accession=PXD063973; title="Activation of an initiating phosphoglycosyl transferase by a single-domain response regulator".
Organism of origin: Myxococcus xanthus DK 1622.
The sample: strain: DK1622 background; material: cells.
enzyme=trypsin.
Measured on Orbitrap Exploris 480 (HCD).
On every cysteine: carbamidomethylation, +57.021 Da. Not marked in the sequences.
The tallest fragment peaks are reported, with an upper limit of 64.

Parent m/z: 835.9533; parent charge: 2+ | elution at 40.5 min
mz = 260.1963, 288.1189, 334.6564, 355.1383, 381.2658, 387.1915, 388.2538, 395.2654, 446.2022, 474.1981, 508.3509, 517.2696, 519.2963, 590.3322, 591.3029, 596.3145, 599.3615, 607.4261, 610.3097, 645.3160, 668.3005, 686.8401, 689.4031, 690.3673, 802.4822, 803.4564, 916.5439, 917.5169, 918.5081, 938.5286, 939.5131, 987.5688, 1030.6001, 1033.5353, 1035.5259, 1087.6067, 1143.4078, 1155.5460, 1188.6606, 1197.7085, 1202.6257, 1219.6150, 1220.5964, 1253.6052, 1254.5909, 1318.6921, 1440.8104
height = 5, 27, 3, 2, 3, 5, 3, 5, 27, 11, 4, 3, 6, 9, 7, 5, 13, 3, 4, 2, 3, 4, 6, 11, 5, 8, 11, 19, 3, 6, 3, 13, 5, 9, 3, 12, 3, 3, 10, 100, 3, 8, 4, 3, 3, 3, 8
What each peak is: 260.1963 (y2+), 288.1189 (b3+), 395.2654 (internal PLAL), 446.2022 (a4+), 474.1981 (b4+), 508.3509 (internal PLALI), 591.3029 (y5+), 599.3615 (y11++), 690.3673 (y6+), 803.4564 (y7+), 916.5439 (y8+), 987.5688 (y9+), 1197.7085 (y11+), 1440.8104 (y13+)
ID: TEGWPLALIVSEDIK (near certain)
Theoretical neutral mass: 1669.8927 Da | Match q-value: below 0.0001 | From protein: Immunity MXAN-0049 protein domain-containing protein (MXAN_0847, Q1DE14) | Location: 161-175 | Neutral mass: 1669.892 Da | Residues the ladder does not order: T1-E2, P5-L6, S11-D13, I14-K15
Probable co-eluting peptide: LQVEHPVTEWVTGLDLVAMQIK, 3+, precursor 836.11. Ions: 388.2538 (y3+), 519.2963 (y4+), 590.3322 (y5+), 689.4031 (y6+), 802.4822 (y7+), 917.5169 (y8+), 1030.6001 (y9+), 1033.5353 (b9+), 1188.6606 (y11+), 1219.6150 (b10+)